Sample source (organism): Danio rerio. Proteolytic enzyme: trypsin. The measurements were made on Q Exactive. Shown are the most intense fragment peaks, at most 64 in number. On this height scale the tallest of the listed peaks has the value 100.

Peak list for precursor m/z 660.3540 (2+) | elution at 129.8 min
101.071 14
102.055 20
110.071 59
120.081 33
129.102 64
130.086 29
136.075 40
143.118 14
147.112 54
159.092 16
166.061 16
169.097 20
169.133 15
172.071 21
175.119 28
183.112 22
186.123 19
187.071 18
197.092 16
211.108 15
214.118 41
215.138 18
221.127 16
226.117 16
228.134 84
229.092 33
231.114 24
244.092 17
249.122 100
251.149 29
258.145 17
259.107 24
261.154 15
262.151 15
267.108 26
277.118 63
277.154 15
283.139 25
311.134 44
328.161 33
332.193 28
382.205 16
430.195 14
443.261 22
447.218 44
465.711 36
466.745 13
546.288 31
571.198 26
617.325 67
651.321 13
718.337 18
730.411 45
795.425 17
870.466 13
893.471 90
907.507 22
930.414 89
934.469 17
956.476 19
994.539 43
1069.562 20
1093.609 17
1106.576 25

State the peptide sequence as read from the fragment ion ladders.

With m/z 660.3540 and charge 2+, the precursor has a neutral mass of 1318.693 Da.

y series from the C-terminal end, starting value H2O + H+ (19.018):
y1 147.112: +128.094 = K
y3 332.193: +185.081 = maybe A + N, or G + Q; order not shown
y4 447.218: +115.025 = D
y5 546.288: +99.070 = V
y6 617.325: +71.037 = A
y7 730.411: +113.086 = L/I
y8 893.471: +163.060 = Y
y 1106.576: +213.105 = maybe G + R, or N + V; order not shown
Gap from the last y ion to MH+: 213.12 = maybe G + R, or N + V; order not shown

b series from the N-terminal end, starting value H+ (1.007):
b2 214.118: +213.111 = maybe G + R, or N + V; order not shown
b 328.161: +114.043 = a gap consistent with N, or G + G

From b 328.161, y 893.471 and the neutral mass: 99.08 = V

From these steps alone: [213.111 Da][114.043 Da]VYLAVD[185.081 Da]K. Mass does not tell L from I, so L stands for either.

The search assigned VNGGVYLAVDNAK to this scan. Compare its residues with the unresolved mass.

213.111 = VN (calculated 213.111)
114.043 = GG (calculated 114.043)
185.081 = NA (calculated 185.080)
Total: 1318.688 Da calculated, 1318.693 Da from the precursor.

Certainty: 0.99
Peak identities: 129.102: y1-18, 130.086: y1-17, 136.075: Y immonium, 147.112: y1, 186.123: a2, 197.092: b2-17, 214.118: b2, 229.092: int(NGG), 311.134: b4-17, 328.161: b4, 332.193: y3, 430.195: y4-17, 447.218: y4, 546.288: y5, 617.325: y6, 730.411: y7, 893.471: y8, 1106.576: y11